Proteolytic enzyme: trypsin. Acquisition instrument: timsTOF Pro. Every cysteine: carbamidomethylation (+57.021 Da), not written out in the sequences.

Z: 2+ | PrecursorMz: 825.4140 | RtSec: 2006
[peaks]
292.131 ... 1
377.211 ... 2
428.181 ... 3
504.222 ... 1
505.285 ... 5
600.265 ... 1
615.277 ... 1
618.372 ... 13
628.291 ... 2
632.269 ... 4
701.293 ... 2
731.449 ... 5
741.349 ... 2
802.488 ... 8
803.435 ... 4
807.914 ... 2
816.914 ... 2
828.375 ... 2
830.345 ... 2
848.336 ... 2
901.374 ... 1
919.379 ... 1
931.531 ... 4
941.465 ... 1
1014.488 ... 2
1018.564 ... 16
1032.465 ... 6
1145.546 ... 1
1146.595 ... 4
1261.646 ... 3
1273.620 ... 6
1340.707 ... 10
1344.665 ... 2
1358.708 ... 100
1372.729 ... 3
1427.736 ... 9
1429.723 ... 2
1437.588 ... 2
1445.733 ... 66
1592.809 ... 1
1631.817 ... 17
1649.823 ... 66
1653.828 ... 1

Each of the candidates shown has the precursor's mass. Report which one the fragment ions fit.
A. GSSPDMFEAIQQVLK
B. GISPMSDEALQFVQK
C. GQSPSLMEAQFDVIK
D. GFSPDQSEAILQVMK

It's D: GFSPDQSEAILQVMK. Matched fragment ions of the b and y series: 1 for A, 1 for B, 1 for C and 17 for D.

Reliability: very strong, 99%
Interpreted peaks: y4 505.29, y5 618.37, y6 731.45, y7 802.49, y8 931.53, y9 1018.56, y11 1261.65, y12 1358.71, y13 1445.73, y14 1592.81, b3 292.13, b6 632.27, b8 848.34, b9 919.38, b10 1032.47, b11 1145.55, b12 1273.62, y12-H2O 1340.71, y13-H2O 1427.74, b7-H2O 701.29, b8-H2O 830.35, b9-H2O 901.37, precursor-NH3(2+) 816.91, precursor 1649.82, int SPDQ 428.18